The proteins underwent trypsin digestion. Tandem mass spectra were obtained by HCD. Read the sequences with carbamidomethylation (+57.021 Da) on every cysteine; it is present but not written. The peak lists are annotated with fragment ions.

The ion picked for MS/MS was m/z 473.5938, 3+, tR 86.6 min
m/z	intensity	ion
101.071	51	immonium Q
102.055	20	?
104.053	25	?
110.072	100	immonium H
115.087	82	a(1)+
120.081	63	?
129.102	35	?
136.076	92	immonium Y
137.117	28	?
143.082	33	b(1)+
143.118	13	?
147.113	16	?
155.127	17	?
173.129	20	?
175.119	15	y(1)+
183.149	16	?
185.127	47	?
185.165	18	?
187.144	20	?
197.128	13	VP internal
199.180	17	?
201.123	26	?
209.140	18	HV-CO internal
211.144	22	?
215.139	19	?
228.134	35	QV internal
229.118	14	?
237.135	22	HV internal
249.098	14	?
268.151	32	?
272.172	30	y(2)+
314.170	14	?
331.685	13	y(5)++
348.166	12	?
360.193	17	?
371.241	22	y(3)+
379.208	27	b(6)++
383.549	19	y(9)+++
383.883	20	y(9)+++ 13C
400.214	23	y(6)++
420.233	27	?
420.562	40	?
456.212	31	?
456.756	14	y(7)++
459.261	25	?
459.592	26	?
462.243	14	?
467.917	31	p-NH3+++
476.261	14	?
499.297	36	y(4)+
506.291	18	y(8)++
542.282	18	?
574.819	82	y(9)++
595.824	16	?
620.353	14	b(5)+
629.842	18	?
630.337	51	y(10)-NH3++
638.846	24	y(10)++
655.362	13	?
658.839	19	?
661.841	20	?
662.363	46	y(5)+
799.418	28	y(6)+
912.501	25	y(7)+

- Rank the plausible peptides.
  1) [+43.0058]-VQHVIHYQVPR	0.99